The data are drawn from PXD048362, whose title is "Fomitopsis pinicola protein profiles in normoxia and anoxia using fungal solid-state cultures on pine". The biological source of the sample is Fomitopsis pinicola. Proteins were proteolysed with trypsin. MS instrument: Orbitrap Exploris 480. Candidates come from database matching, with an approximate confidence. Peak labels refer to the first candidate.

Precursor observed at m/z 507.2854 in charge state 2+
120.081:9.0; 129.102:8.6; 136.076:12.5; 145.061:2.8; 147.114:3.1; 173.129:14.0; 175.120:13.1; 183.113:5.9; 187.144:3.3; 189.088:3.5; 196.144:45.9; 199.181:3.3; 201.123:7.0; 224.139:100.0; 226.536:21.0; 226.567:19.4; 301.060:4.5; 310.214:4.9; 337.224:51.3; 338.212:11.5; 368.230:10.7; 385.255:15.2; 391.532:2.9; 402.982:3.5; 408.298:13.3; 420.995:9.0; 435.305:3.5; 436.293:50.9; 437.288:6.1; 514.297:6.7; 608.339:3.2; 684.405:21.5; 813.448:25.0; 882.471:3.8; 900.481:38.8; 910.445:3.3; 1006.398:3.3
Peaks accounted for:
175.12	y1 +R
385.26	y3 +PL
514.30	y4 +E
684.41	y6 +GL
813.45	y7 +E
900.48	y8 +S
201.12	b2 +IS
368.23	y3-NH3
882.47	y8-H2O
183.11	b2-H2O
173.13	a2
Best hit: ISEGLEPLR
Probability: 0.99
Could also be: nothing close
PTMs: none; Calculated mass: 1012.5553 Da; Bonds covered: 6 of 8; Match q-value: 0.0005; Protein match: Cullin-1 (FOMPIDRAFT_1024606, S8E0W2); Precursor neutral mass: 1012.556 Da